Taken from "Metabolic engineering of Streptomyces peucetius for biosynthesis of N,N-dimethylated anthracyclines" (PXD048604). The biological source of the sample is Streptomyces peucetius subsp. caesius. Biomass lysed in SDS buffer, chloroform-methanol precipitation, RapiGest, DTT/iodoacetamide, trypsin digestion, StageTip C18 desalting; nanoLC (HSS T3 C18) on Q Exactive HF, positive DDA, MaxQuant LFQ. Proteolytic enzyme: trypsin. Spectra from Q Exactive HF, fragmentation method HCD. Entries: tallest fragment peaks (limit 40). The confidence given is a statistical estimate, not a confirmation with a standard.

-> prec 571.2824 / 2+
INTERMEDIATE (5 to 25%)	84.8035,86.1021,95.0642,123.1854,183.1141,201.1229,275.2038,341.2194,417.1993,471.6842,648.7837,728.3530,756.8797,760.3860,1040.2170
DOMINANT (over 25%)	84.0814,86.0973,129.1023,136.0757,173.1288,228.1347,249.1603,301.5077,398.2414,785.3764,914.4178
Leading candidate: AGVEGGGTDGPPK - highly likely
Modifications: none | Chemical formula: C47H76N14O19 | Calculated monoisotopic mass: 1140.5411 Da | Precursor error: +8.0 ppm | Share of listed intensity explained: 42% | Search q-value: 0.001 | Residues whose order the peaks leave open: A1-V3, G6-D9, P11-K13
Interpreted peaks: 84.0814 (immonium K-NH3) | 129.1023 (y1-H2O) | 228.1347 (b3) | 341.2194 (y3) | 398.2414 (y4) | 728.3530 (y8) | 785.3764 (y9) | 914.4178 (y10)